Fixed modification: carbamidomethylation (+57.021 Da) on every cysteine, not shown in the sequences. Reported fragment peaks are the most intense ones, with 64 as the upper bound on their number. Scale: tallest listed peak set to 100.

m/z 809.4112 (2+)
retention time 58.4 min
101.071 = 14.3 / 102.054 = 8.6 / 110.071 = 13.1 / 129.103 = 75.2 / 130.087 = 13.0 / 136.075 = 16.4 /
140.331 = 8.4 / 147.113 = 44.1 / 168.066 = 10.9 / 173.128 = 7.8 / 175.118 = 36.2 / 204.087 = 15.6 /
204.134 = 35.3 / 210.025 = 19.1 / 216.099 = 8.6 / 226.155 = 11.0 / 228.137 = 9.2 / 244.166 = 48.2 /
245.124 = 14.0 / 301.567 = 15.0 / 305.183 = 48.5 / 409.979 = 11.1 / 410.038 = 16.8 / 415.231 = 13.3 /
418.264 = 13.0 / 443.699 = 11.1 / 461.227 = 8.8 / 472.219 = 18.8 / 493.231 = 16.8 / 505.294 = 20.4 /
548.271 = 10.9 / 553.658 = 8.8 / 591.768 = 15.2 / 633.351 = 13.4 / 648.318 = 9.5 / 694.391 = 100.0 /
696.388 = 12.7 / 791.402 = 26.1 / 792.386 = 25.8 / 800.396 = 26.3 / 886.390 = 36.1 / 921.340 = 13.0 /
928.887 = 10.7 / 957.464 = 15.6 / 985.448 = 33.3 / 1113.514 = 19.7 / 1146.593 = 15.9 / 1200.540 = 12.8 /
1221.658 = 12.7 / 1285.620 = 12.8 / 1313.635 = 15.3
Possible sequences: {"ARDEPTSEVQSLTGK": "99%"}
PTMs: none
Formula: C66H112N20O27
Monoisotopic mass: 1616.8006 Da
Backbone bonds with an ion: 8 of 14
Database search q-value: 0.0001
Protein match: U5 small nuclear ribonucleoprotein 200 kDa helicase (DPMN_166285, A0A9D4EYC9)
Protein positions: 32-46
Observed mass: 1616.808 Da
Order taken from the database: A1-E4, P5-E8
Labelled peaks: Q immonium 101.071, E immonium 102.054, y1-H2O 129.103, y1-NH3 130.087, y1 147.113, y2 204.134, y3 305.183, y4 418.264, b8 2+ 443.699, b4 472.219, b9 2+ 493.231, y5 505.294, b11-H2O 2+ 591.768, y6 633.351, b12-H2O 2+ 648.318, p-H2O 2+ 800.396, b8 886.390, a9 957.464, b9 985.448, b10 1113.514, y11 1146.593, b11 1200.540, b12 1313.635

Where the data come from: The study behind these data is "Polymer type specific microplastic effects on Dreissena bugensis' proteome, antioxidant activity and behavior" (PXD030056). The sample was obtained from Dreissena rostriformis bugensis. Sample details: material: digestive gland. Peptides were generated by digestion with trypsin. Acquisition instrument: Q Exactive HF-X.